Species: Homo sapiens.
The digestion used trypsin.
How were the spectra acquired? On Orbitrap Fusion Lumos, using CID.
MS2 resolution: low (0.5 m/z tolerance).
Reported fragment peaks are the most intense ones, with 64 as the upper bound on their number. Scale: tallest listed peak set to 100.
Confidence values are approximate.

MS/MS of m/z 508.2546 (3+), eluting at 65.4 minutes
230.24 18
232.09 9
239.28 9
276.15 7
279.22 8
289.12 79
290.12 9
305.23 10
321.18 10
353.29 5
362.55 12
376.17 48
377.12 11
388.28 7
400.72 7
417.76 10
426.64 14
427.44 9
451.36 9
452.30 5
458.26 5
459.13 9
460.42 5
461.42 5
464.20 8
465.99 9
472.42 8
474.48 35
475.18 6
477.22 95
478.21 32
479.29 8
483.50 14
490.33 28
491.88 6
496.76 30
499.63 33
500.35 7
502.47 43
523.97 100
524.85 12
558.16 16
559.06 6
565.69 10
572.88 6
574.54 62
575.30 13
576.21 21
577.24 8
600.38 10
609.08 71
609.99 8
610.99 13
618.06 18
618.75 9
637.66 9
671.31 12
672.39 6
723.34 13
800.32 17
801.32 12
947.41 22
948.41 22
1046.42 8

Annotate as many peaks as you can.
- 232.09: y2+
- 289.12: y3+
- 376.17: y4+
- 477.22: y5+
- 239.28: y5++
- 576.21: y6+
- 723.34: y7+
- 362.55: y7++
- 426.64: y8++
- 483.50: y9++
- 459.13: b4+
- 558.16: b5+
- 671.31: b6+
- 800.32: b7+
- 400.72: b7++
- 947.41: b8+
- 474.48: b8++
- 1046.42: b9+
- 523.97: b9++
- 574.54: b10++
- 618.06: b11++
- 353.29: y7-H2O++
- 417.76: y8-H2O++
- 502.47: prec-H2O+++
- 377.12: y4+ 13C
- 478.21: y5+ 13C
- 559.06: b5+ 13C
- 577.24: y6+ 13C
- 672.39: b6+ 13C

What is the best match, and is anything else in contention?
SNQEVLEFVTSGGR
Match confidence: 0.99

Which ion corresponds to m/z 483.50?
The ion y9++ accounts for m/z 483.50: the last 9 residues (LEFVTSGGR), charge 2+.

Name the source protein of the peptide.
ALK tyrosine kinase receptor (ALK, Q9UM73), residues 1334 to 1347.

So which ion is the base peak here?
Peak at m/z 523.97, assigned b9++: the first 9 residues (SNQEVLEFV), charge 2+.

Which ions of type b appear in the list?
b4, b5, b6, b7, b8, b9, b10 and b11.